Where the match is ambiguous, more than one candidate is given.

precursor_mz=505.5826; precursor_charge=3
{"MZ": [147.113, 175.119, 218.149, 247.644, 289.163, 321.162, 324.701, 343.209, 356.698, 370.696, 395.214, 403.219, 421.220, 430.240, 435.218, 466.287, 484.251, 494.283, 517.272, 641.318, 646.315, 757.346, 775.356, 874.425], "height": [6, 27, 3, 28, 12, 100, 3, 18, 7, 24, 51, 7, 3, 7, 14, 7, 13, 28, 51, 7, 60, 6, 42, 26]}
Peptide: RTHVM[Oxidation]VEESSPAR - almost certain
Mods: oxidation on M5 | Backbone bonds with an ion: 9 of 12
Peaks accounted for:
m/z 321.162: b5^2
m/z 646.315: y6
m/z 517.272: y5
m/z 395.214: b3
m/z 775.356: y7
m/z 247.644: b4^2
m/z 494.283: b4
m/z 175.119: y1
m/z 874.425: y8
m/z 370.696: b6^2
m/z 343.209: y3
m/z 435.218: b7^2
m/z 484.251: parent-CH4SO^3
m/z 641.318: b5
m/z 430.240: y4
m/z 466.287: a4
m/z 757.346: y7-H2O

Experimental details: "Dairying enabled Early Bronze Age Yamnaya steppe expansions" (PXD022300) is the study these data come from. Ancient dental calculus from individuals of the western Eurasian steppe, from the Eneolithic to the Late Bronze Age, was analysed by shotgun palaeoproteomics. The aim was to detect dietary milk proteins and their animal source, and to test whether dairying began at the start of the Early Bronze Age. Each run is one individual's calculus extract. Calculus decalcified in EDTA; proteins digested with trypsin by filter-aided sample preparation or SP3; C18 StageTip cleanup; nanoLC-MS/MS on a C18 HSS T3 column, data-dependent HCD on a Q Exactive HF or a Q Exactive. Proteins were digested with trypsin. Recorded on Q Exactive HF.